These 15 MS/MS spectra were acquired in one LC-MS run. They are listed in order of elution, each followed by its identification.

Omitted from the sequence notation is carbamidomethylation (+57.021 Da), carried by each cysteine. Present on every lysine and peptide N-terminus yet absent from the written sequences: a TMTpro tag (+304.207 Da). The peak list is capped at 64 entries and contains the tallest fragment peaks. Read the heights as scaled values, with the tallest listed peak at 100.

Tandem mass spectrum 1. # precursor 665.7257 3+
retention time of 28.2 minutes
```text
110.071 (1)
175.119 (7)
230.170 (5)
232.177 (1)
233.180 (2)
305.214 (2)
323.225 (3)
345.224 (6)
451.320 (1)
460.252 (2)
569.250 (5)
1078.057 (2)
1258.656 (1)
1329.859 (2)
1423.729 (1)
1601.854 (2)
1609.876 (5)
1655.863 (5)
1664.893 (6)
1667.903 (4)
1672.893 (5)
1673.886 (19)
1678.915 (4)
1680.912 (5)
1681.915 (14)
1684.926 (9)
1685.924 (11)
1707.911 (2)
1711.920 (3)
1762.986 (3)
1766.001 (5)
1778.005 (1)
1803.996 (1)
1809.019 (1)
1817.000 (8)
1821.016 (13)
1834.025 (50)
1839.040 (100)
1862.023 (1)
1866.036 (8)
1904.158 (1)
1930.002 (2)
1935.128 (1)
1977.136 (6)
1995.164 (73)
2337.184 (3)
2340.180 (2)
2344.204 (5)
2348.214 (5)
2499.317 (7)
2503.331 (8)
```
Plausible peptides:
  KKQESFCR [0.90]
Elemental formula: C69[13C]21H150N18[15N]6O23S
Peak annotations: {"175.119": "y1", "569.250": "y4", "1258.656": "y7", "1821.016": "b7", "1803.996": "b7-NH3", "1995.164": "precursor", "305.214": "tag ion"}

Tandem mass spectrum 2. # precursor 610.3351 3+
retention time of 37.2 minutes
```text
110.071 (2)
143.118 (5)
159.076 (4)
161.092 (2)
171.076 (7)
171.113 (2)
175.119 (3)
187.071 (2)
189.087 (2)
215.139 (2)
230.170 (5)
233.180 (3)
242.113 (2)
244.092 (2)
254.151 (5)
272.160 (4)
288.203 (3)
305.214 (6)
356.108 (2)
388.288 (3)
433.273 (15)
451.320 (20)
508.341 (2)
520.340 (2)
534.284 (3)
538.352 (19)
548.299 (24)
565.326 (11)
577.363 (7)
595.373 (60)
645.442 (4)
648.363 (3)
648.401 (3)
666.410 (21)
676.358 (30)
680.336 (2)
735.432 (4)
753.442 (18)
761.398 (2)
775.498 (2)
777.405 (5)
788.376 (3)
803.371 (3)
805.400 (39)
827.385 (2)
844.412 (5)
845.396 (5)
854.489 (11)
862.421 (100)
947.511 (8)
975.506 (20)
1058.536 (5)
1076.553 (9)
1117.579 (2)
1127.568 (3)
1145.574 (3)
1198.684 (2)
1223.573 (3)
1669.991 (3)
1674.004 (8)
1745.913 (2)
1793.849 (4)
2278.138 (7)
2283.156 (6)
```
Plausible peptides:
  QDQEGLTSAGSK [0.99]
Elemental formula: C64[13C]14H131N17[15N]4O28
Peak annotations: {"451.320": "y1", "538.352": "y2", "595.373": "y3", "666.410": "y4", "753.442": "y5", "854.489": "y6", "433.273": "b1", "548.299": "b2", "676.358": "b3", "805.400": "b4", "862.421": "b5", "975.506": "b6", "1076.553": "b7", "520.340": "y2-H2O", "577.363": "y3-H2O", "648.401": "y4-H2O", "735.432": "y5-H2O", "788.376": "b4-NH3", "844.412": "b5-H2O", "845.396": "b5-NH3", "1058.536": "b7-H2O", "1145.574": "b8-H2O", "648.363": "a3", "777.405": "a4", "947.511": "a6", "143.118": "GL-CO internal", "159.076": "SA internal", "161.092": "TS-CO internal", "171.076": "TS-H2O internal", "171.113": "GL internal", "187.071": "EG internal", "189.087": "TS internal", "215.139": "LT internal", "244.092": "DQ internal", "254.151": "GLT-H2O internal", "272.160": "GLT internal", "305.214": "tag ion"}

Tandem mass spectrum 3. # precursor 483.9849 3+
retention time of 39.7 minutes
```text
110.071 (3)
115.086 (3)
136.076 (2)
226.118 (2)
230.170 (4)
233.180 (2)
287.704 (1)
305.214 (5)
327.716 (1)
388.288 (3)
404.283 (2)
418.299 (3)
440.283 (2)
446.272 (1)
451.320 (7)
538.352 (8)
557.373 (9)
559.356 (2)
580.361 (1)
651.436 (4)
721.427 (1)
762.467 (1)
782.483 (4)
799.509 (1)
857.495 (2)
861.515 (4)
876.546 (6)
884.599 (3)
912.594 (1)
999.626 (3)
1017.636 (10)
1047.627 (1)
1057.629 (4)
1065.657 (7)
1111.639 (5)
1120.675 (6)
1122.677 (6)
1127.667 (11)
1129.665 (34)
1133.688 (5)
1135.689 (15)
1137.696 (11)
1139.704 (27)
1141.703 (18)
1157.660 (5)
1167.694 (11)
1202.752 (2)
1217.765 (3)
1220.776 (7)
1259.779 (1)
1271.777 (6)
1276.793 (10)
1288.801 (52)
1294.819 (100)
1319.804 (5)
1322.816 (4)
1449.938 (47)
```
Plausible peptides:
  IRPQLSK [0.90]
Elemental formula: C53[13C]14H118N14[15N]4O16
Peak annotations: {"451.320": "y1", "538.352": "y2", "651.436": "y3", "876.546": "y5", "418.299": "b1", "287.704": "b2 2+", "799.509": "b4", "912.594": "b5", "999.626": "b6", "762.467": "y4-NH3", "557.373": "b2-NH3", "327.716": "b3-NH3 2+", "782.483": "b4-NH3", "884.599": "a5", "1449.938": "precursor", "305.214": "tag ion"}

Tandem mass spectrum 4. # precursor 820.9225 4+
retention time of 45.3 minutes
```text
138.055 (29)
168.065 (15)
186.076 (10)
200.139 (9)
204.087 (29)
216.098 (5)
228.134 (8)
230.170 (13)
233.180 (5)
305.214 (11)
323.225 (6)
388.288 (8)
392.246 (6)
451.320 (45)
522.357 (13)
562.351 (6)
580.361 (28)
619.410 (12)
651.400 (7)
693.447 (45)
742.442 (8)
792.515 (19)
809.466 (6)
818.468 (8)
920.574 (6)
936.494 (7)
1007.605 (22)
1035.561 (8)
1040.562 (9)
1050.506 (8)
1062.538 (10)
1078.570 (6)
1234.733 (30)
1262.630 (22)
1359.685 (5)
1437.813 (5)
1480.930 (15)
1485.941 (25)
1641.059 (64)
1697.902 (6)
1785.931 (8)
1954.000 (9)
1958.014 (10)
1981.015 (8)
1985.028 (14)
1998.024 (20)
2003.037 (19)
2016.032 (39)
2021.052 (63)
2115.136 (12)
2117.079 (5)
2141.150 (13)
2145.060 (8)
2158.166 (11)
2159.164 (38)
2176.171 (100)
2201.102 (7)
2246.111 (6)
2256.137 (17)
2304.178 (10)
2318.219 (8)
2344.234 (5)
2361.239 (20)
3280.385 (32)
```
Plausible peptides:
  LSTSQDAACKDTEETPESAEAK [0.90]
Elemental formula: C118[13C]21H229N29[15N]6O52S
Peak annotations: {"451.320": "y1", "522.357": "y2", "651.400": "y3", "809.466": "y5", "1035.561": "y7", "936.494": "b6", "1078.570": "b8", "1785.931": "b11", "2016.032": "b13", "2145.060": "b14", "2246.111": "b15", "2256.137": "y15-H2O", "1998.024": "b13-H2O", "2117.079": "a14", "305.214": "tag ion"}

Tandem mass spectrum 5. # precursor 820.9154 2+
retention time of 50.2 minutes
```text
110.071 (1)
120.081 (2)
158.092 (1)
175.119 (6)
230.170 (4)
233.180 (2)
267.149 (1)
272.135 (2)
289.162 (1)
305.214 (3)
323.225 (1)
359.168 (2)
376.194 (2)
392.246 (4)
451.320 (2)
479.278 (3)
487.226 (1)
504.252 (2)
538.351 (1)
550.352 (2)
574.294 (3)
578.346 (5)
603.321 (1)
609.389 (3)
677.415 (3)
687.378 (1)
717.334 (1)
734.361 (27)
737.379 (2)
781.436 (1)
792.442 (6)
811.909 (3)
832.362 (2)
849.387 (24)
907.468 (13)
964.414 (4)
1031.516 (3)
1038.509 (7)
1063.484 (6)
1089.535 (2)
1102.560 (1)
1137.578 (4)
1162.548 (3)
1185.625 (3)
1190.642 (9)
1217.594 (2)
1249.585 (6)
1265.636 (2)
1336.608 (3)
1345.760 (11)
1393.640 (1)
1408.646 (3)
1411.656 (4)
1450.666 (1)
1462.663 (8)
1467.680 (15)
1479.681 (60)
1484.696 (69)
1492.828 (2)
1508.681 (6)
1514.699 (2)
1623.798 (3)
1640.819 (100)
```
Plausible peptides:
  SSVVDDMVQSNR [0.99]
Elemental formula: C60[13C]7H114N18[15N]2O25S
Peak annotations: {"175.119": "y1", "289.162": "y2", "376.194": "y3", "504.252": "y4", "603.321": "y5", "734.361": "y6", "849.387": "y7", "964.414": "y8", "1063.484": "y9", "1162.548": "y10", "1249.585": "y11", "392.246": "b1", "479.278": "b2", "578.346": "b3", "677.415": "b4", "792.442": "b5", "907.468": "b6", "1038.509": "b7", "1137.578": "b8", "1265.636": "b9", "158.092": "y1-NH3", "272.135": "y2-NH3", "359.168": "y3-NH3", "487.226": "y4-NH3", "717.334": "y6-NH3", "832.362": "y7-NH3", "550.352": "a3", "811.909": "precursor-H2O 2+", "1640.819": "precursor", "305.214": "tag ion"}

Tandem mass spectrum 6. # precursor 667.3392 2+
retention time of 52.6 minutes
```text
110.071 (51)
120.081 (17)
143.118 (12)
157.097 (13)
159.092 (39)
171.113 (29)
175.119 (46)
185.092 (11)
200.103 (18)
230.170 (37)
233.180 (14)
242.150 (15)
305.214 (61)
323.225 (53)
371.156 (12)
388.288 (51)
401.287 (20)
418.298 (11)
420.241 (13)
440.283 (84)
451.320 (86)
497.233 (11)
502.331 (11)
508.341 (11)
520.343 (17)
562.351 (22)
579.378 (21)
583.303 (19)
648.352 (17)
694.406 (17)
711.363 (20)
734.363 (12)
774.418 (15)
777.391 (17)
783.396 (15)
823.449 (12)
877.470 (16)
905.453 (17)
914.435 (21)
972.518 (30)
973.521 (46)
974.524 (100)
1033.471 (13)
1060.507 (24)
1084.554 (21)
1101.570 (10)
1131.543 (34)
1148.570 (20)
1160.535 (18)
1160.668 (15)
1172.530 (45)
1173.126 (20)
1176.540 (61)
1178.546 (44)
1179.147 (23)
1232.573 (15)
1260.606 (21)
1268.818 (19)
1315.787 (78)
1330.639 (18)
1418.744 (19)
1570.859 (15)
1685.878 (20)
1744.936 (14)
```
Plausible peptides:
  DEFSTFGAR [0.90]
Elemental formula: C53[13C]7H89N13[15N]2O19
Peak annotations: {"175.119": "y1", "914.435": "y8", "420.241": "b1", "783.396": "b4", "120.081": "imm F", "305.214": "tag ion"}

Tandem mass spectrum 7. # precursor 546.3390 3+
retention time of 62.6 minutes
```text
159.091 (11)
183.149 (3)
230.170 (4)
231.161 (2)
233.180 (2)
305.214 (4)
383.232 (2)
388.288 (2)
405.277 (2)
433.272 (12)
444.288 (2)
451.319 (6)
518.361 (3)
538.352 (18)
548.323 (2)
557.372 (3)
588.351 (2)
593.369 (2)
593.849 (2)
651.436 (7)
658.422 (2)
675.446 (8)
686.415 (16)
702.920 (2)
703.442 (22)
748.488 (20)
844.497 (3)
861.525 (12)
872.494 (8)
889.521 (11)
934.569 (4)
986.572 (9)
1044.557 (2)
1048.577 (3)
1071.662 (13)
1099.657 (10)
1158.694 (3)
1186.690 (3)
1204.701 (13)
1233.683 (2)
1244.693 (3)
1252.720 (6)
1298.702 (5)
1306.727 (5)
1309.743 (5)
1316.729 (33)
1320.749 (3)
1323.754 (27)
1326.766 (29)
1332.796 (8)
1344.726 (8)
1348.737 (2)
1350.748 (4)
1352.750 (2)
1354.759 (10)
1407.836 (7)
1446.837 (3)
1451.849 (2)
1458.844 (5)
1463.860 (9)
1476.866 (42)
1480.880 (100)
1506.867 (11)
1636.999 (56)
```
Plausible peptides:
  RLEWPLSK [0.99]
Elemental formula: C64[13C]14H127N15[15N]4O18
Peak annotations: {"451.319": "y1", "538.352": "y2", "651.436": "y3", "748.488": "y4", "934.569": "y5", "231.161": "b1 2+", "703.442": "b3", "889.521": "b4", "986.572": "b5", "1099.657": "b6", "1186.690": "b7", "593.849": "b7 2+", "557.372": "b2-NH3", "686.415": "b3-NH3", "872.494": "b4-NH3", "675.446": "a3", "861.525": "a4", "1071.662": "a6", "1158.694": "a7", "1636.999": "precursor", "159.091": "imm W", "305.214": "tag ion"}

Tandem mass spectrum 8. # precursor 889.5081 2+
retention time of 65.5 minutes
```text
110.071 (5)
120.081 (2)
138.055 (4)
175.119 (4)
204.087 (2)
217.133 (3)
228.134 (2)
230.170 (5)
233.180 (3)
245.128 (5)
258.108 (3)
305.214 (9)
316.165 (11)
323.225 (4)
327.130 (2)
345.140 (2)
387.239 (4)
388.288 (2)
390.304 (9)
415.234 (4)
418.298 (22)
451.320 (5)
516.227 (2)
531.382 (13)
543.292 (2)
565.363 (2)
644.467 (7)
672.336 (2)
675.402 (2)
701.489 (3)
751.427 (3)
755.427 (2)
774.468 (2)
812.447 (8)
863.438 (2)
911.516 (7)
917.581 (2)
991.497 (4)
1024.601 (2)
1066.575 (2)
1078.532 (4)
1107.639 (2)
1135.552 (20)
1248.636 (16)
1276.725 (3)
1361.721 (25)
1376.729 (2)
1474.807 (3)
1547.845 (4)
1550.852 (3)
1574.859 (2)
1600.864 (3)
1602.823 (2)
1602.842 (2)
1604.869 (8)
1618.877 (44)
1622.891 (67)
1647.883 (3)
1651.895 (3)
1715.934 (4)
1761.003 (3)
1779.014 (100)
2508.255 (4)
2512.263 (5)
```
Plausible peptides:
  ILLGSGASSNAGLTGR [0.90]
Elemental formula: C69[13C]7H133N21[15N]2O25
Peak annotations: {"175.119": "y1", "418.298": "b1", "531.382": "b2", "644.467": "b3", "701.489": "b4", "316.165": "y3-NH3", "390.304": "a1", "305.214": "tag ion"}

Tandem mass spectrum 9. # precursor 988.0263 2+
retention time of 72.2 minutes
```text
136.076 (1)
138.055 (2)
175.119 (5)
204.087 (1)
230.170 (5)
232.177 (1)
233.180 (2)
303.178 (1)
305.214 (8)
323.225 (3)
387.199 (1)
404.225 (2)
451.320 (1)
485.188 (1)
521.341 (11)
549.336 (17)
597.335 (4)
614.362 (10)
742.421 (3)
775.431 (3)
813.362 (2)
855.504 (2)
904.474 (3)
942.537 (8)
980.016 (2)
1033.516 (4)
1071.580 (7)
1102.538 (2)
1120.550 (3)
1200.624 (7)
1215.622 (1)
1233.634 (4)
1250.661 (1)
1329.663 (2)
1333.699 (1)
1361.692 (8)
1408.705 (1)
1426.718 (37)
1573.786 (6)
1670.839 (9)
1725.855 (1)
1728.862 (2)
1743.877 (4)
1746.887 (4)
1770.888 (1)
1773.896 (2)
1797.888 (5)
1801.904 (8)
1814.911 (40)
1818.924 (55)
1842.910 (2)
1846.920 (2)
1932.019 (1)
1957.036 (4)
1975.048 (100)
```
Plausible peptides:
  PFPEEESLQPLTQR [0.99]
Elemental formula: C82[13C]7H140N20[15N]2O28
Peak annotations: {"175.119": "y1", "303.178": "y2", "404.225": "y3", "614.362": "y5", "742.421": "y6", "855.504": "y7", "942.537": "y8", "1071.580": "y9", "1200.624": "y10", "1329.663": "y11", "1426.718": "y12", "1573.786": "y13", "549.336": "b2", "775.431": "b4", "904.474": "b5", "1033.516": "b6", "1120.550": "b7", "1233.634": "b8", "1361.692": "b9", "387.199": "y3-NH3", "597.335": "y5-NH3", "1408.705": "y12-H2O", "1102.538": "b7-H2O", "1215.622": "b8-H2O", "521.341": "a2", "1333.699": "a9", "1975.048": "precursor", "485.188": "PEEE internal", "305.214": "tag ion"}

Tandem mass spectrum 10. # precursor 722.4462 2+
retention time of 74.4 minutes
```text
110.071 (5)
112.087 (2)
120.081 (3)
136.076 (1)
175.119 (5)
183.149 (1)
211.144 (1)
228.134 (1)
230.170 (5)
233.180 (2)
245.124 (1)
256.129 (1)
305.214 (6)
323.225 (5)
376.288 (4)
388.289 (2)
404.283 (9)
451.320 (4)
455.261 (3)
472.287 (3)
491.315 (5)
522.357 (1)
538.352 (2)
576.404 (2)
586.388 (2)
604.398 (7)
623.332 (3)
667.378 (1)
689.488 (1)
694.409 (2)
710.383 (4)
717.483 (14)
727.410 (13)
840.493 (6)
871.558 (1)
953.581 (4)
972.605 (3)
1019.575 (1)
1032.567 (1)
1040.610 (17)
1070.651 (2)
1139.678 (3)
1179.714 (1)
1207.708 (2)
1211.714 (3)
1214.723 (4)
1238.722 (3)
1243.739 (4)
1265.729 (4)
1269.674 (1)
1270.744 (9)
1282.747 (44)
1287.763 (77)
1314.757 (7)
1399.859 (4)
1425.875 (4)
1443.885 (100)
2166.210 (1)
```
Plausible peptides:
  VSILPGTPLSR [0.99]
Elemental formula: C59[13C]7H115N15[15N]2O18
Peak annotations: {"175.119": "y1", "472.287": "y4", "727.410": "y7", "840.493": "y8", "953.581": "y9", "1040.610": "y10", "404.283": "b1", "491.315": "b2", "604.398": "b3", "717.483": "b4", "871.558": "b6", "972.605": "b7", "245.124": "y2-NH3", "455.261": "y4-NH3", "710.383": "y7-NH3", "586.388": "b3-H2O", "376.288": "a1", "576.404": "a3", "689.488": "a4", "1443.885": "precursor", "256.129": "PGT internal", "112.087": "imm R-NH3", "305.214": "tag ion"}

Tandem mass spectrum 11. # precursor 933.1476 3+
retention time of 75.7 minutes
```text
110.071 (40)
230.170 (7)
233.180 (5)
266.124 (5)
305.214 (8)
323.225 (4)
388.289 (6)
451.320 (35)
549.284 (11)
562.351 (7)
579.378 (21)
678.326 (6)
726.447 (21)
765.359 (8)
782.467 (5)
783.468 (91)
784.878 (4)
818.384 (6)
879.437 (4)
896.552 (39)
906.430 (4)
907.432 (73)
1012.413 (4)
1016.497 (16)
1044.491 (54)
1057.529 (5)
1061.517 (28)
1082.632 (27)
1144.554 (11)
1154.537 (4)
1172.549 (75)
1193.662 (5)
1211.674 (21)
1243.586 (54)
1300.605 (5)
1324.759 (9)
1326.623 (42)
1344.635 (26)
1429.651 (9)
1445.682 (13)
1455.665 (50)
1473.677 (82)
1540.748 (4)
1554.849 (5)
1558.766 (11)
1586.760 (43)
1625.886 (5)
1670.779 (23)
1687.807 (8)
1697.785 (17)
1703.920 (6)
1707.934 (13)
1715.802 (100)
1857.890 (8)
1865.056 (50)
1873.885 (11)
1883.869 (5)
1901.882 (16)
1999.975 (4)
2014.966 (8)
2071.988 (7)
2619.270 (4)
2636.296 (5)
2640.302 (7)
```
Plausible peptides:
  EDESAAHQATEIEWLGFQK [0.99]
Elemental formula: C112[13C]14H191N27[15N]4O40
Peak annotations: {"451.320": "y1", "579.378": "y2", "726.447": "y3", "783.468": "y4", "896.552": "y5", "1082.632": "y6", "1211.674": "y7", "1324.759": "y8", "1554.849": "y10", "1625.886": "y11", "549.284": "b2", "678.326": "b3", "765.359": "b4", "907.432": "b6", "1044.491": "b7", "1172.549": "b8", "1243.586": "b9", "1344.635": "b10", "1473.677": "b11", "1586.760": "b12", "1715.802": "b13", "1901.882": "b14", "2014.966": "b15", "2071.988": "b16", "562.351": "y2-NH3", "1193.662": "y7-H2O", "818.384": "b5-H2O", "1154.537": "b8-H2O", "1326.623": "b10-H2O", "1455.665": "b11-H2O", "784.878": "b12-H2O 2+", "1697.785": "b13-H2O", "1883.869": "b14-H2O", "879.437": "a6", "1016.497": "a7", "1144.554": "a8", "1445.682": "a11", "1558.766": "a12", "1687.807": "a13", "1873.885": "a14", "266.124": "HQ internal", "110.071": "imm H", "305.214": "tag ion"}

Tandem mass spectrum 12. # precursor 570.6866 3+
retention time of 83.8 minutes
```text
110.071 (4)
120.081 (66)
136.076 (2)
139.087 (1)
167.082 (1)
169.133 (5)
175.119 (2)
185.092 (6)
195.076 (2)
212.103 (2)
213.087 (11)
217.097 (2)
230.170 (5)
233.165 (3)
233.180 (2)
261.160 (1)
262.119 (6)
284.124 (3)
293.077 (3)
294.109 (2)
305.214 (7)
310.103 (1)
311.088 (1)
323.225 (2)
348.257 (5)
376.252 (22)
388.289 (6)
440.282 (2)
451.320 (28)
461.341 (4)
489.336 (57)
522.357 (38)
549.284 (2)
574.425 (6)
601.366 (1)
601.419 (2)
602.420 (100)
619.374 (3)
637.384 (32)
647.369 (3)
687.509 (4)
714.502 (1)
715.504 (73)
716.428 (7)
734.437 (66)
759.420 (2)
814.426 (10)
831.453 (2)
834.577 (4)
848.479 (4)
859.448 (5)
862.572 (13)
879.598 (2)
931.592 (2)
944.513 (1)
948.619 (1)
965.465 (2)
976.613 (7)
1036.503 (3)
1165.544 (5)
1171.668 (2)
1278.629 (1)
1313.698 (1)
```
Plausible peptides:
  AIILFNPDAK [0.99]
Elemental formula: C68[13C]14H134N14[15N]4O20
Peak annotations: {"451.320": "y1", "522.357": "y2", "637.384": "y3", "734.437": "y4", "848.479": "y5", "376.252": "b1", "489.336": "b2", "602.420": "b3", "715.504": "b4", "862.572": "b5", "976.613": "b6", "619.374": "y3-H2O", "716.428": "y4-H2O", "831.453": "y5-NH3", "1171.668": "b8-NH3", "348.257": "a1", "461.341": "a2", "574.425": "a3", "687.509": "a4", "834.577": "a5", "948.619": "a6", "185.092": "PD-CO internal", "212.103": "NP internal", "213.087": "PD internal", "233.165": "LF-CO internal", "261.160": "LF internal", "262.119": "FN internal", "284.124": "PDA internal", "120.081": "imm F", "305.214": "tag ion"}

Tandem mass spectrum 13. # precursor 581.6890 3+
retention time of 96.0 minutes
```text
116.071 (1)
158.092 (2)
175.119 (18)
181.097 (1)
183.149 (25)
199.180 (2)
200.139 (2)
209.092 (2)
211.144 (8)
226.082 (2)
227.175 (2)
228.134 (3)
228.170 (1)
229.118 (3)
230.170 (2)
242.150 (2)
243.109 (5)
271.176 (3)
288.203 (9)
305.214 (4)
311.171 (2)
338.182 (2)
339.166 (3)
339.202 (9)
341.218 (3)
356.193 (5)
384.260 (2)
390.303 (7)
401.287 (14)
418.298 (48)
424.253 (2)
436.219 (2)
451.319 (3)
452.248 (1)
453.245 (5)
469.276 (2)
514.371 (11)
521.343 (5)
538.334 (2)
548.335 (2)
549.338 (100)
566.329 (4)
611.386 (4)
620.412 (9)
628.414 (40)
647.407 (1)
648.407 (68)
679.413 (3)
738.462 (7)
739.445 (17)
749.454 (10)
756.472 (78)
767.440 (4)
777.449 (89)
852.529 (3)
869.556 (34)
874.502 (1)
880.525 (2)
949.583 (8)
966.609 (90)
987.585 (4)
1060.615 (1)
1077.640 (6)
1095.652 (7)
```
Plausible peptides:
  LMVEPLQNILIR [0.99]
Elemental formula: C73[13C]7H140N18[15N]2O20S
Peak annotations: {"175.119": "y1", "288.203": "y2", "401.287": "y3", "514.371": "y4", "628.414": "y5", "756.472": "y6", "869.556": "y7", "966.609": "y8", "1095.652": "y9", "418.298": "b1", "549.338": "b2", "648.407": "b3", "777.449": "b4", "874.502": "b5", "987.585": "b6", "158.092": "y1-NH3", "271.176": "y2-NH3", "384.260": "y3-NH3", "611.386": "y5-NH3", "739.445": "y6-NH3", "852.529": "y7-NH3", "949.583": "y8-NH3", "1077.640": "y9-H2O", "390.303": "a1", "521.343": "a2", "620.412": "a3", "749.454": "a4", "183.149": "PL-CO internal", "199.180": "IL-CO internal", "200.139": "NI-CO internal", "211.144": "PL internal", "227.175": "IL internal", "228.134": "NI internal", "229.118": "VE internal", "242.150": "LQ internal", "243.109": "QN internal", "339.202": "PLQ internal", "341.218": "NIL internal", "356.193": "LQN internal", "453.245": "PLQN internal", "469.276": "LQNI internal", "566.329": "PLQNI internal", "679.413": "PLQNIL internal", "305.214": "tag ion"}

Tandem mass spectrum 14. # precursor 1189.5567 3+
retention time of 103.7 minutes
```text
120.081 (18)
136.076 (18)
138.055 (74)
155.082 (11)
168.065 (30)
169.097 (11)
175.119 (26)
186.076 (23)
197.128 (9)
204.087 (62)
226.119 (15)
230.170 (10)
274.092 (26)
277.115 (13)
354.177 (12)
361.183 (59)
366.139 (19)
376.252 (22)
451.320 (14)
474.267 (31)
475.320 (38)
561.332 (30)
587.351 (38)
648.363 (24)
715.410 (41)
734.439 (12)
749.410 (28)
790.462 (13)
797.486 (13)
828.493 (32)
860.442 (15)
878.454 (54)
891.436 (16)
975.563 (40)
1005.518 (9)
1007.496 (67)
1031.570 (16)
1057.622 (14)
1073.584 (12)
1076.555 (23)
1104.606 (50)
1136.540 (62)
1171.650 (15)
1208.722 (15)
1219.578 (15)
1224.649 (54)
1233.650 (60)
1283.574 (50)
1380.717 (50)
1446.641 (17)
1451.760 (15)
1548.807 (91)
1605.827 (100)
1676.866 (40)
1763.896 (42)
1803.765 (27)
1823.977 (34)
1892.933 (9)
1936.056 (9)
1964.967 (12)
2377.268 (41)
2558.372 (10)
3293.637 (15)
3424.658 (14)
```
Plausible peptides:
  AGQSTEEEM(ox)YNNESAGPAFEEFLQLLGER [0.99]
Elemental formula: C147[13C]7H233N37[15N]2O56S
Peak annotations: {"175.119": "y1", "361.183": "y3", "474.267": "y4", "587.351": "y5", "715.410": "y6", "828.493": "y7", "975.563": "y8", "1104.606": "y9", "1233.650": "y10", "1380.717": "y11", "1451.760": "y12", "1548.807": "y13", "1605.827": "y14", "1676.866": "y15", "1763.896": "y16", "1892.933": "y17", "376.252": "b1", "561.332": "b3", "648.363": "b4", "749.410": "b5", "878.454": "b6", "1007.496": "b7", "1136.540": "b8", "1283.574": "b9", "1446.641": "b10", "1803.765": "b13", "860.442": "b6-H2O", "1219.578": "b9-CH4SO", "155.082": "GP internal", "169.097": "PA internal", "226.119": "AGP internal", "120.081": "imm F", "136.076": "imm Y"}

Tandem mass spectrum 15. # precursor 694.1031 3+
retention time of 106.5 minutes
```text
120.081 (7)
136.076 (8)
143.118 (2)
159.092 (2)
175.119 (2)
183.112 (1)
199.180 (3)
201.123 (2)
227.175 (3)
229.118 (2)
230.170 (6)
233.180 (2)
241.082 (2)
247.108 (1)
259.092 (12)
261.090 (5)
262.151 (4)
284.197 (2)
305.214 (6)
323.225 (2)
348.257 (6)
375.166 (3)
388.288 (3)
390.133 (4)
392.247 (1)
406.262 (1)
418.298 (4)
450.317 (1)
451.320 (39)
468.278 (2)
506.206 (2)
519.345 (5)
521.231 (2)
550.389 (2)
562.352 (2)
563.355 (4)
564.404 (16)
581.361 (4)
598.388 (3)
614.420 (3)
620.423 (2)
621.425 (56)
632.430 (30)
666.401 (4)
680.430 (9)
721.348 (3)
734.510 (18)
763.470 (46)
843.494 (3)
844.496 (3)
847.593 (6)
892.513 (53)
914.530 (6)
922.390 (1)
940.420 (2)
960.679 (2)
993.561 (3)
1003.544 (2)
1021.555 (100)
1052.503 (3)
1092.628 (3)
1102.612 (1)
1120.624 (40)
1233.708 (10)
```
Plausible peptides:
  LTLMEEVLLLGLK [0.99]
Elemental formula: C84[13C]14H172N16[15N]4O25S
Peak annotations: {"451.320": "y1", "564.404": "y2", "621.425": "y3", "734.510": "y4", "847.593": "y5", "960.679": "y6", "418.298": "b1", "519.345": "b2", "632.430": "b3", "763.470": "b4", "892.513": "b5", "1021.555": "b6", "1120.624": "b7", "1233.708": "b8", "614.420": "b3-H2O", "1003.544": "b6-H2O", "1102.612": "b7-H2O", "993.561": "a6", "1092.628": "a7", "199.180": "LL-CO internal", "201.123": "EV-CO internal", "227.175": "LL internal", "229.118": "EV internal", "241.082": "EE-H2O internal", "259.092": "EE internal", "261.090": "ME internal", "284.197": "LLG internal", "390.133": "MEE internal", "305.214": "tag ion"}

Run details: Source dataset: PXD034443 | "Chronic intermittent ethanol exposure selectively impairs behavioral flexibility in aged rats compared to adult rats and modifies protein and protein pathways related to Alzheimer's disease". Source species: Rattus norvegicus. Experimental condition: material: hippocampus; time: young adult (8 weeks old at start); tmt mix: ethanol gavage and water gavage rats; fraction: 18. Proteolysis was carried out with trypsin. Instrument of acquisition: Q Exactive HF.